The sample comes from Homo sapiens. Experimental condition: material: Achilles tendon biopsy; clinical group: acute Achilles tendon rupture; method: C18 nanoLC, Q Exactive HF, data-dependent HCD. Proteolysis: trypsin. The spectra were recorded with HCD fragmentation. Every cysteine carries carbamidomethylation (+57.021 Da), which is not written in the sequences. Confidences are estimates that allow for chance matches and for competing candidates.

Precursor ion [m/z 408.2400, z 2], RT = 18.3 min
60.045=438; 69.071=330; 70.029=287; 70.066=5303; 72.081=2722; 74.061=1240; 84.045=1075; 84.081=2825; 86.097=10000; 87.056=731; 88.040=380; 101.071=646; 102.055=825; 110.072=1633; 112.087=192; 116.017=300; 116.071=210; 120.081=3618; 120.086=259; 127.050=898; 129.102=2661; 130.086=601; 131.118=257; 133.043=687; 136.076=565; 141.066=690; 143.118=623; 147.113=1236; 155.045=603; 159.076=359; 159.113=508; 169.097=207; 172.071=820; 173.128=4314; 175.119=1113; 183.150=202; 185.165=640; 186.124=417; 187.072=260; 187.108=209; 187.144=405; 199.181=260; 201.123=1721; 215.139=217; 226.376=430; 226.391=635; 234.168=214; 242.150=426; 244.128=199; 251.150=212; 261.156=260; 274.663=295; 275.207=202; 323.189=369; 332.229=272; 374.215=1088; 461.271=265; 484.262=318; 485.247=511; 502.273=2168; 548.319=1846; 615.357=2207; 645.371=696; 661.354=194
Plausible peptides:
1. SLIQAQR, 80%
2. SILQQAR, 10%
The fragments do not clearly separate these candidates.
Measured neutral mass: 814.465 Da
Fragment assignments, taking the likeliest candidate:
86.097,immonium L/I
173.128,a2
615.357,y5
502.273,y4
201.123,b2
175.119,y1
374.215,y3
84.045,immonium Q-NH3
101.071,immonium Q
485.247,y4-NH3
60.045,a1
484.262,y4-H2O
112.087,immonium R-NH3